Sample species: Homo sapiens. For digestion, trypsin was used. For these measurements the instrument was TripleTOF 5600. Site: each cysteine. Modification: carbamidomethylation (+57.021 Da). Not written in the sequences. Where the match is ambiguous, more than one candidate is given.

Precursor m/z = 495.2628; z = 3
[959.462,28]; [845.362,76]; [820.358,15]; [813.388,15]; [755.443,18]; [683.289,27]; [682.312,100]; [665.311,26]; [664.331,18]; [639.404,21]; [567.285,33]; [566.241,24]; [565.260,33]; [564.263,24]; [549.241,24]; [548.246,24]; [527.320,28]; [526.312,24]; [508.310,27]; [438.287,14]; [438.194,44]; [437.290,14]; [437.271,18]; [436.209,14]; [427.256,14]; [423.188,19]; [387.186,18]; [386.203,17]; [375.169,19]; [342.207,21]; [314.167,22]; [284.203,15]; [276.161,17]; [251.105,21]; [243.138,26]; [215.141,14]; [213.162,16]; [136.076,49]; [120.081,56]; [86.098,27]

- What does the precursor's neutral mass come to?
  1482.767 Da, the result of (m/z minus 1.00728) times 3.

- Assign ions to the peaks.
  y2 +EK 276.16 | y4 +YQ 567.29 | y5 +D 682.31 | y6 +Y 845.36 | y6(2+) 423.19 | b2 +EL 243.14 | b3 +V 342.21 | b6 +LAL 639.40 | y3-H2O 386.20 | y3-NH3 387.19 | b4-H2O 437.27 | b5-H2O 508.31 | a2 215.14 | int(LV) 213.16 | immonium L/I 86.10 | immonium Y 136.08

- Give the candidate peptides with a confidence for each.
  ELVLALYDYQEK
Estimated probability: 0.99

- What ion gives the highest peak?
  At m/z 682.312: y5, corresponding to the last 5 residues (DYQEK), charge 1+.

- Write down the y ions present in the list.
  y2, y4, y5 and y6.

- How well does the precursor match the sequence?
  From the calculated m/z, 495.2608, an error of +4.0 ppm follows.

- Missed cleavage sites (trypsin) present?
  None were missed.